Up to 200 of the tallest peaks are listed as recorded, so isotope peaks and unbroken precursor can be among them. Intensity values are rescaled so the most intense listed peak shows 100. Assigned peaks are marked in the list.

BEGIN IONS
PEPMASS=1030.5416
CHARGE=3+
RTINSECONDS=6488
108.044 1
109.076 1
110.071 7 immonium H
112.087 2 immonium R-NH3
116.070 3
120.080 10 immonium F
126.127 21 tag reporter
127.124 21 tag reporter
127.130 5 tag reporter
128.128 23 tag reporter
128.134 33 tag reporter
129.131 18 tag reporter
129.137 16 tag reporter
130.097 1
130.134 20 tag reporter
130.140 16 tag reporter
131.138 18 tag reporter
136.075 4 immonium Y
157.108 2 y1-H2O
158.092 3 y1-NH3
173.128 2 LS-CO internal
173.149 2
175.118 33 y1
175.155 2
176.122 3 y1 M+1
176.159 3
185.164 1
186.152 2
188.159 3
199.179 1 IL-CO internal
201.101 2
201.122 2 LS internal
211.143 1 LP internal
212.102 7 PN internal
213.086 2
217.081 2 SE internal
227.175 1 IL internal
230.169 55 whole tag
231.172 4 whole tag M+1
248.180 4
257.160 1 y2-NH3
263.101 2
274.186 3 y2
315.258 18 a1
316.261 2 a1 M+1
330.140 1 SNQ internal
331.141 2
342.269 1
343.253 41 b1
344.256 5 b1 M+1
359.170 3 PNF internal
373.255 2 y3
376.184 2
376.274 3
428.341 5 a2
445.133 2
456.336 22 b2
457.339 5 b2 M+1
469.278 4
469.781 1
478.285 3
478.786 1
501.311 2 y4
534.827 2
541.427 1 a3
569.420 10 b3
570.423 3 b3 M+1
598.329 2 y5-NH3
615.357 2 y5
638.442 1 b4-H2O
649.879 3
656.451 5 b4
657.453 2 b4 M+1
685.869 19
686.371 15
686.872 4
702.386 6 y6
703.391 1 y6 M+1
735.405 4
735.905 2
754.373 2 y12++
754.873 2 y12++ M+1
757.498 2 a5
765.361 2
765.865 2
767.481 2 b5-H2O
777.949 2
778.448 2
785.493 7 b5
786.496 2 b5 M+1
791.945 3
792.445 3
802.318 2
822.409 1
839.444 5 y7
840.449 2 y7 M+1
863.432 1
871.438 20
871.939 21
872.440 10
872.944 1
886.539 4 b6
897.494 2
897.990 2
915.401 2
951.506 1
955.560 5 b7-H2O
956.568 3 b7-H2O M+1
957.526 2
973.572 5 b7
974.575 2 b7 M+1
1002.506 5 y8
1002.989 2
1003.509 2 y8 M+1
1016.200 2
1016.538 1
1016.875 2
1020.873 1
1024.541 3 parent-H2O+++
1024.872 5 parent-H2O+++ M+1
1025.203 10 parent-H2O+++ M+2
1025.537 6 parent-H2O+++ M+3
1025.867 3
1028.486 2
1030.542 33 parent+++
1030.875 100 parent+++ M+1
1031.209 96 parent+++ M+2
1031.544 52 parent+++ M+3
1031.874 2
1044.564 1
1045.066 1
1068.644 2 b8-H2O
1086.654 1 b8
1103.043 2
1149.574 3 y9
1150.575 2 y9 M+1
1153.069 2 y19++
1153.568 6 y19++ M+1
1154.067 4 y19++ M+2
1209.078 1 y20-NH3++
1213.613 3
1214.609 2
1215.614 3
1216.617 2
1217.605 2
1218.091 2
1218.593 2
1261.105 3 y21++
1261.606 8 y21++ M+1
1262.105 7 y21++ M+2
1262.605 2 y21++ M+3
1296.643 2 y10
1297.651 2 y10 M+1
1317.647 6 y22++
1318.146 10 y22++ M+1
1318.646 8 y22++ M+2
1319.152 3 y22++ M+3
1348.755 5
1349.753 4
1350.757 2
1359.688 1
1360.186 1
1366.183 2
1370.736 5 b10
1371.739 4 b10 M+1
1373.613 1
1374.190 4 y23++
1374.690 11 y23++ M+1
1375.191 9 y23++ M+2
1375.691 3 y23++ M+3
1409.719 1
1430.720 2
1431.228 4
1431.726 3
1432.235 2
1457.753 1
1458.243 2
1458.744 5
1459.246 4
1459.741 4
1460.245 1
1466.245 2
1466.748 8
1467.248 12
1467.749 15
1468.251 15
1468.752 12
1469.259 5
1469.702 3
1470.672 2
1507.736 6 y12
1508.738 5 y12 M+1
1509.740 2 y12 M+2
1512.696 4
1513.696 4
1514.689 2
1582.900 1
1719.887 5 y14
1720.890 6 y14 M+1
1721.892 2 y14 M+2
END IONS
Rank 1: (tmt)-LILSETSIFDVLPNFFYHSNQVVR with a sodium ion in place of a proton (+21.982 Da); the site is not settled, probability 90%
Observed mass: 3088.603 Da

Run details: This one is from Mus musculus. Experimental condition: material: CD4+ T cell blasts; extract: streptavidin affinity purification; mixed: p110δ-AviTag vs control pull-down, unstimulated vs TCR-stimulated. The peptides result from digestion with trypsin. Acquisition: HCD on Q Exactive Plus.